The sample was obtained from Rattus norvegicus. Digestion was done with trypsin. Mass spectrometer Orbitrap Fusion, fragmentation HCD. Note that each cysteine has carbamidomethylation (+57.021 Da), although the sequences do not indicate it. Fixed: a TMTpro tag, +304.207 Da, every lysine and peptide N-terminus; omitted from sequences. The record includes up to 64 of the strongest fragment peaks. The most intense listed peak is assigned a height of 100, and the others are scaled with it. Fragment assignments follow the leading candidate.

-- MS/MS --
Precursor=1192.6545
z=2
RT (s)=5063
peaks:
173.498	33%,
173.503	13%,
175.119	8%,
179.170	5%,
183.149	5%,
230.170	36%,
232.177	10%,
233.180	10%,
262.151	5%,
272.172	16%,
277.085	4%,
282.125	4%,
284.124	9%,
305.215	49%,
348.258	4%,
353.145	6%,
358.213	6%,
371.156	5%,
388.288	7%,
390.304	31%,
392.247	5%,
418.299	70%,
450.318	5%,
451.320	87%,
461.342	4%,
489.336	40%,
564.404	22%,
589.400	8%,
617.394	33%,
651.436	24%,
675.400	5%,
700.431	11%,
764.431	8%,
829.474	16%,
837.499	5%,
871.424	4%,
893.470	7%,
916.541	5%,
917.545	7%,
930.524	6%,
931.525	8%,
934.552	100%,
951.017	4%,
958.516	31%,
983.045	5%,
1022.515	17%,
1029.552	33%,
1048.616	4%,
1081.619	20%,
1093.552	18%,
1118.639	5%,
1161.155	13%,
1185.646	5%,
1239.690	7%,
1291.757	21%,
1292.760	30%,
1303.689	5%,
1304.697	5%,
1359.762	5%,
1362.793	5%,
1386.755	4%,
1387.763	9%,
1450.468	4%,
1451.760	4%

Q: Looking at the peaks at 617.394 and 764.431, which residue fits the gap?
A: With a residue mass of 147.035, methionine (M) with oxidation matches the gap of 147.037.

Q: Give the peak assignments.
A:
- 451.320: y1
- 564.404: y2
- 651.436: y3
- 837.499: y5
- 934.552: y6
- 1081.619: y7
- 1291.757: y9
- 1362.793: y10
- 418.299: b1
- 489.336: b2
- 617.394: b3
- 764.431: b4
- 893.470: b5
- 1022.515: b6
- 1093.552: b7
- 1303.689: b9
- 916.541: y6-18
- 700.431: b4-64
- 829.474: b5-64
- 958.516: b6-64
- 1029.552: b7-64
- 1239.690: b9-64
- 1386.755: b10-64
- 390.304: a1
- 461.342: a2
- 589.400: a3
- 277.085: int M(ox)E
- 284.124: int PGE
- 358.213: int PLF
- 371.156: int PGES
- 305.215: whole tag
- 1292.760: y9+i
- 1304.697: b9+i

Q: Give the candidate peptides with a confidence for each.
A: LAQM(ox)EEAPLFPGESIK
Reliability: secure, 99%

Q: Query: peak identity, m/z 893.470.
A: That peak, m/z 893.470, is b5: the first 5 residues (LAQME), charge 1+.

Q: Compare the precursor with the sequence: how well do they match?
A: Since the calculated m/z is 1192.6550, the error works out to -0.4 ppm.